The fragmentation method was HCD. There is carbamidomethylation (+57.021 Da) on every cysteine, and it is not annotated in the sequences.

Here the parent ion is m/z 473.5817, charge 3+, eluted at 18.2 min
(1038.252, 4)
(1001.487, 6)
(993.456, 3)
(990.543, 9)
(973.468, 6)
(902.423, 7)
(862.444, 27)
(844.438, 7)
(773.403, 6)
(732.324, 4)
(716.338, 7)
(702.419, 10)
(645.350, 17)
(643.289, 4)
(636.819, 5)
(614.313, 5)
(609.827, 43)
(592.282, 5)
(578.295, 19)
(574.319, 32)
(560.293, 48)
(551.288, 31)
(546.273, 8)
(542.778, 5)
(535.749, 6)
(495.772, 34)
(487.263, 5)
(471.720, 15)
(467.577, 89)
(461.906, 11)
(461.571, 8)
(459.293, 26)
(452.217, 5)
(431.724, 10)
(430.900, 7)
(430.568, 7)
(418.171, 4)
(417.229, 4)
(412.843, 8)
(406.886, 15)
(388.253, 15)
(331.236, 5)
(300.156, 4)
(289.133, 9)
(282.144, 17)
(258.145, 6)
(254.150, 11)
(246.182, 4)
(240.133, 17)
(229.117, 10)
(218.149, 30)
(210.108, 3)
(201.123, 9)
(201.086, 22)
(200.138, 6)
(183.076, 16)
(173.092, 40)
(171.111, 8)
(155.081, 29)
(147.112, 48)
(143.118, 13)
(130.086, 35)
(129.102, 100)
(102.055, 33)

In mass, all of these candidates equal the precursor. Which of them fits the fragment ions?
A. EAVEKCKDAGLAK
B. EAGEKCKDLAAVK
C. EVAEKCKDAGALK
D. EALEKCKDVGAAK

EAVEKCKDAGLAK, listed as A.

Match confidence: near certain, 99%
Assigned peaks: 147.112 y1; 218.149 y2; 331.236 y3; 388.253 y4; 459.293 y5; 574.319 y6; 702.419 y7; 862.444 y8; 431.724 y8^2; 990.543 y9; 495.772 y9^2; 560.293 y10^2; 609.827 y11^2; 406.886 y11^3; 645.350 y12^2; 430.568 y12^3; 201.086 b2; 300.156 b3; 636.819 b12^2; 129.102 y1-H2O; 130.086 y1-NH3; 200.138 y2-H2O; 201.123 y2-NH3; 844.438 y8-H2O; 487.263 y9-NH3^2; 551.288 y10-H2O^2; 183.076 b2-H2O; 282.144 b3-H2O; 471.720 b8-H2O^2; 535.749 b10-H2O^2; 592.282 b11-H2O^2; 102.055 a1; 173.092 a2; 467.577 prec-H2O^3; 143.118 int(AV-CO); 171.111 int(AV); 229.117 int(VE); 240.133 int(EK-H2O); 258.145 int(EK); 289.133 int(KC); 417.229 int(KCK); 546.273 int(EKCK); 430.900 y12^3 M+1